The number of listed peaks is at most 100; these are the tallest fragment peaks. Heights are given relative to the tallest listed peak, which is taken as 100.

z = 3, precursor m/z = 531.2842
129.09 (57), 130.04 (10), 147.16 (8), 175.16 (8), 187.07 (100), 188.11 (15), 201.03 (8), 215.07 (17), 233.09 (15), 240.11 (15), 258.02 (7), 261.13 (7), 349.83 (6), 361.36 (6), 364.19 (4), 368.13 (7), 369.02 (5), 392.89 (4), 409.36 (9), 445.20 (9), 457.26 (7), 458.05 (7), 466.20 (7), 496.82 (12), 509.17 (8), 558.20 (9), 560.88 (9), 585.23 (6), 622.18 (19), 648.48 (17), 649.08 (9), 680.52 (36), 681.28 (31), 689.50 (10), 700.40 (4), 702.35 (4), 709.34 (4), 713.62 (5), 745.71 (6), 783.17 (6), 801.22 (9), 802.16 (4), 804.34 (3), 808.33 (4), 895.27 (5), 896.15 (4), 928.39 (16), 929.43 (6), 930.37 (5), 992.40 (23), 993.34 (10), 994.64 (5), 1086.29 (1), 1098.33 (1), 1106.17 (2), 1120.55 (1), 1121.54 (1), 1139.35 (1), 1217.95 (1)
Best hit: TLQEKPSSVLNM(ox)TK, probability 99%
Precursor mass error: +1.3 ppm
Matched intensity: 53%
Precursor neutral mass: 1590.831 Da
Order taken from the database: Q3-E4, N11-T13
Explained peaks:
ion	m/z
y1-H2O	129.09
y1	147.16
a2	187.07
b2	215.07
y6++	361.36
b7++	392.89
y9++	496.82
y4	509.17
y10++	560.88
y5	622.18
y12-H2O++	680.52
y12++	689.50
y13++	745.71
y7	808.33
y8	895.27
y8 M+1	896.15
y9	992.40
y9 M+1	993.34
y10	1120.55

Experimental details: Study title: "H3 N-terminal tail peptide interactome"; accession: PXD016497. Sample source (organism): Xenopus laevis. Conditions of this sample: material: egg extract; extract: biotinylated H3.3 N-terminal tail peptide pull-down, streptavidin beads. Cleaved with trypsin. Mass spectrometer: Orbitrap Fusion. Fragmentation method: HCD. Fragment tolerance: 0.5 m/z.